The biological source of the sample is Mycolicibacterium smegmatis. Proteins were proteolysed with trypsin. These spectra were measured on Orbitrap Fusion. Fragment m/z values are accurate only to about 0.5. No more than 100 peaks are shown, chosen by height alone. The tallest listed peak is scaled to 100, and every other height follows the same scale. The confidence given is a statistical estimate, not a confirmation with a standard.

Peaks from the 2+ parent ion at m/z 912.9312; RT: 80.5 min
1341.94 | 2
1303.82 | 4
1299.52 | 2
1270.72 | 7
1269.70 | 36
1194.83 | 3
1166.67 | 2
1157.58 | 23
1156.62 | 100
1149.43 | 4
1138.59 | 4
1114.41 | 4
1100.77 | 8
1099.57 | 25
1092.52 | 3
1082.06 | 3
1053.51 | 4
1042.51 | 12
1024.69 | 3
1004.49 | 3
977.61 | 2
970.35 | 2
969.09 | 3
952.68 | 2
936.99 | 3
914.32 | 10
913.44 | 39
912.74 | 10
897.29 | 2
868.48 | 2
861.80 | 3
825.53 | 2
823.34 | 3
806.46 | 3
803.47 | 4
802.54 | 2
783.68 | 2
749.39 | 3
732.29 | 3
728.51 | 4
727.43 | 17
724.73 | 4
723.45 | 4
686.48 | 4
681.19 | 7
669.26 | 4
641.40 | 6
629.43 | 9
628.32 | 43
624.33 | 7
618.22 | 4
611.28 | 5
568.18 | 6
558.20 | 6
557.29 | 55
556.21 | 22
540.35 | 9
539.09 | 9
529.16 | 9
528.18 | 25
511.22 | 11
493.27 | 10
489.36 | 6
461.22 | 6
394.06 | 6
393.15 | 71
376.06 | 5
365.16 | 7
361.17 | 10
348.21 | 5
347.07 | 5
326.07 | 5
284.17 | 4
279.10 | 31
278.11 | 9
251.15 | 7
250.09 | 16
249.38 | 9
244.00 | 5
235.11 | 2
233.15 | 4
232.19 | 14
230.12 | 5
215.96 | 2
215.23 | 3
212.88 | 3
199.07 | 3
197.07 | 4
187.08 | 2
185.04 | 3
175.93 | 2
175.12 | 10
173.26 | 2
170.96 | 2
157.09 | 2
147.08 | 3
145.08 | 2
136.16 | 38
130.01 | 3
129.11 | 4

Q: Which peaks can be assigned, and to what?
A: 175.12 y(1) +R, 232.19 y(2) +G, 361.17 y(3) +E, 557.29 y(5) +PV, 628.32 y(6) +A, 727.43 y(7) +V, 1042.51 y(9) +EW, 1099.57 y(10) +G, 1156.62 y(11) +G, 1269.70 y(12) +I, 279.10 b(2) +YD, 393.15 b(3) +N, 556.21 b(4) +Y, 669.26 b(5) +I, 157.09 y(1)-H2O, 540.35 y(5)-NH3, 611.28 y(6)-NH3, 1138.59 y(11)-H2O, 376.06 b(3)-NH3, 539.09 b(4)-NH3, 365.16 a(3), 528.18 a(4), 641.40 a(5), 394.06 b(3) M+1, 558.20 y(5) M+1, 629.43 y(6) M+1, 728.51 y(7) M+1, 1100.77 y(10) M+1, 1157.58 y(11) M+1, 1270.72 y(12) M+1

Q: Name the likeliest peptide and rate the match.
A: YDNYIGGEWVAPVEGR
Est. probability: 99%

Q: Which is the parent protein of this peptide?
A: Probable aldehyde dehydrogenase (MSMEG_1543, A0QSN7), residues 27 to 42; the same sequence is also encoded elsewhere (other genes: 1).

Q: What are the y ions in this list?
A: y1, y2, y3, y5, y6, y7, y9, y10, y11 and y12.

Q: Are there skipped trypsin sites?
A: Missed cleavages: none.

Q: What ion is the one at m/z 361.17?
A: m/z 361.17 is due to y(3), that is, the last 3 residues (EGR), charge 1+.